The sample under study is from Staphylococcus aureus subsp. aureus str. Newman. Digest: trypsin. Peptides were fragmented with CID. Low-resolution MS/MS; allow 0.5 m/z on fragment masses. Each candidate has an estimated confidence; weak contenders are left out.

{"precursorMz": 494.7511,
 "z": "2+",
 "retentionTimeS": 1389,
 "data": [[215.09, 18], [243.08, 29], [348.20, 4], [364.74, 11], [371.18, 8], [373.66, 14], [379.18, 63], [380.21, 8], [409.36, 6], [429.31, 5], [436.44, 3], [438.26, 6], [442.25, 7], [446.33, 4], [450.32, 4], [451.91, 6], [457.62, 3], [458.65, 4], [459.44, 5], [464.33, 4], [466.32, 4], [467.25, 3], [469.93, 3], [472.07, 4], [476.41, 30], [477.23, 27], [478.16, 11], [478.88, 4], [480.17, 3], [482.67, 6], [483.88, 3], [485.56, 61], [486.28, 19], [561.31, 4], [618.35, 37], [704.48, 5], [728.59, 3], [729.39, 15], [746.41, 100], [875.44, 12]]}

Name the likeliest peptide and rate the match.
* IEQGDEVAK, probability 99%

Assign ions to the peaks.
- y_7, 746.41
- precursor-H2O^2, 485.56
- y_6, 618.35
- b_2, 243.08
- a_2, 215.09
- y_7-NH3, 729.39
- y_7^2, 373.66
- y_8, 875.44
- y_7-H2O^2, 364.74
- b_3, 371.18
- y_8^2, 438.26
- y_4, 446.33
- y_5, 561.31

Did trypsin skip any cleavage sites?
None were missed.

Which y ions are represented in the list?
y4, y5, y6, y7 and y8.

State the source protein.
RNA polymerase sigma factor SigA (sigA, P0A0I8), residues 124 to 132.

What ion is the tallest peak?
m/z 746.41 is identified as y_7, representing the last 7 residues (QGDEVAK), charge 1+.